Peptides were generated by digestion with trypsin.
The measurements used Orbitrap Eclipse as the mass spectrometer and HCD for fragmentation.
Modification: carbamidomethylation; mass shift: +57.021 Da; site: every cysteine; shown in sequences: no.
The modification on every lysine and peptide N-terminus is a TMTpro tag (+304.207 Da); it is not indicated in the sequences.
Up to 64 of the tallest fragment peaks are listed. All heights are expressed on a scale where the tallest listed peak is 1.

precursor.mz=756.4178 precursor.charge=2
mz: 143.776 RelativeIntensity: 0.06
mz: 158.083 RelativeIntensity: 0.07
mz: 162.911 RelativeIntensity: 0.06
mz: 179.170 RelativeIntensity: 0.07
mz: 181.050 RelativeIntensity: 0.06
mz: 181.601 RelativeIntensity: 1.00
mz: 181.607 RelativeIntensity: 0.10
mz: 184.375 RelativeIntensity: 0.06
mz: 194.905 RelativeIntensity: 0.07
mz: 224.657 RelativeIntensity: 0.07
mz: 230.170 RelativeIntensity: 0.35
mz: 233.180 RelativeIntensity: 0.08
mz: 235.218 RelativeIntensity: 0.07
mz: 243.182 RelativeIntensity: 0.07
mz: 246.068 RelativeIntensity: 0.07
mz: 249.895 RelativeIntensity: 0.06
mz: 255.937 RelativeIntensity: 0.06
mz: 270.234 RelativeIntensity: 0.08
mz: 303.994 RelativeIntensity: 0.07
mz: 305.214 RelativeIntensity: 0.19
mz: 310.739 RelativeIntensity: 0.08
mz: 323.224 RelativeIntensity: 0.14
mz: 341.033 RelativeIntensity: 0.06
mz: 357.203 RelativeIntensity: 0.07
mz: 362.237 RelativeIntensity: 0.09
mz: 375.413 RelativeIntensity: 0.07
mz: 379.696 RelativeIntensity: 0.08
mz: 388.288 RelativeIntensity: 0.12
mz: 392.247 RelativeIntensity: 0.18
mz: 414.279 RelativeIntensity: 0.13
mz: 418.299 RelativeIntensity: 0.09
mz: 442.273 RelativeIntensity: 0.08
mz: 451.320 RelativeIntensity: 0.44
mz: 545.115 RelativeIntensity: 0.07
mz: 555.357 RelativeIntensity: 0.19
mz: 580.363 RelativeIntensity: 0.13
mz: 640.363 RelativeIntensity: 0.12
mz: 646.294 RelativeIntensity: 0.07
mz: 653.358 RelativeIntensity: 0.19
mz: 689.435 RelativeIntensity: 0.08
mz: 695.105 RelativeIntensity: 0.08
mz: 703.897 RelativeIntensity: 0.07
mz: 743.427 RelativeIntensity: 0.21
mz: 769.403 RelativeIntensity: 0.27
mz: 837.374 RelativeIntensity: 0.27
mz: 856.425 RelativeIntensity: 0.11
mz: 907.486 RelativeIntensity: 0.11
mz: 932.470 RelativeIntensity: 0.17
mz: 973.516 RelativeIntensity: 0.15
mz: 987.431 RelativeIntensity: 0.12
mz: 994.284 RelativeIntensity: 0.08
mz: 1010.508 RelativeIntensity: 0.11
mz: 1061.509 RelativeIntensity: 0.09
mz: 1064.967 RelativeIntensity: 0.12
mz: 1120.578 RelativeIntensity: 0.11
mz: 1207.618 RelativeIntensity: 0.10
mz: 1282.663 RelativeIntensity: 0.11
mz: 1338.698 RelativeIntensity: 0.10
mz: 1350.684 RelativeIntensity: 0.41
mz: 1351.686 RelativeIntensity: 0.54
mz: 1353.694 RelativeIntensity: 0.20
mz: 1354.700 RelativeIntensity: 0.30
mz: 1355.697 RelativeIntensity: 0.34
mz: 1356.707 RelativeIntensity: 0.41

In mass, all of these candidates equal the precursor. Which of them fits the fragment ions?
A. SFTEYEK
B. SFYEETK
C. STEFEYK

Candidate A. Matching b and y ions: 10 for A, 5 for B and 6 for C.

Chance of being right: 99%
Ions assigned:
* 451.320 = y1
* 580.363 = y2
* 743.427 = y3
* 973.516 = y5
* 1120.578 = y6
* 392.247 = b1
* 640.363 = b3
* 769.403 = b4
* 932.470 = b5
* 1061.509 = b6
* 305.214 = intact tag